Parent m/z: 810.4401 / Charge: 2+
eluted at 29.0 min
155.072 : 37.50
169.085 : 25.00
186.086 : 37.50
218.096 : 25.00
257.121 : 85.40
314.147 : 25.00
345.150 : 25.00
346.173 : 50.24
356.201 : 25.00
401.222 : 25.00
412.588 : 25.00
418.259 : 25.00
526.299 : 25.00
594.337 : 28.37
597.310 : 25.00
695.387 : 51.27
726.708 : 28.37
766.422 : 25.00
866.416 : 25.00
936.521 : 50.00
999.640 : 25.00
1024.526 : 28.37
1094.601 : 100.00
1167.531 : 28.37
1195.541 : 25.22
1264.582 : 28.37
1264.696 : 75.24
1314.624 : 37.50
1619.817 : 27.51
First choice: NAAVGLASGLAGGYLASK (0.90)
Mods: none; Elemental formula: C71H118N20O23; Calculated monoisotopic mass: 1618.8679 Da; Matched intensity: 48%; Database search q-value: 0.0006; Organism: Opisthorchis viverrini; Neutral mass: 1618.866 Da; Order taken from the database: N1-A2, G5-L6, A7-S8, G9-L10, G12-Y14, L15-K18
Identified fragments: 186.086 -> b2, 257.121 -> b3, 356.201 -> b4, 418.259 -> y4, 526.299 -> b6, 695.387 -> y7, 766.422 -> y8, 936.521 -> y10, 1094.601 -> y12, 1264.696 -> y14

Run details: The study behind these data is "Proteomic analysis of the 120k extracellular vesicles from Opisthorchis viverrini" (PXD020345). Species sampled: Opisthorchis viverrini. The sample: material: 120k extracellular vesicles from adult worm excretory/secretory products; medium: RPMI 1640 with 1% glucose; extract: intravesicular cargo proteins (sonication release); fraction: gel slice 4. Enzymatic digestion was performed using trypsin. Which instrument? TripleTOF 6600.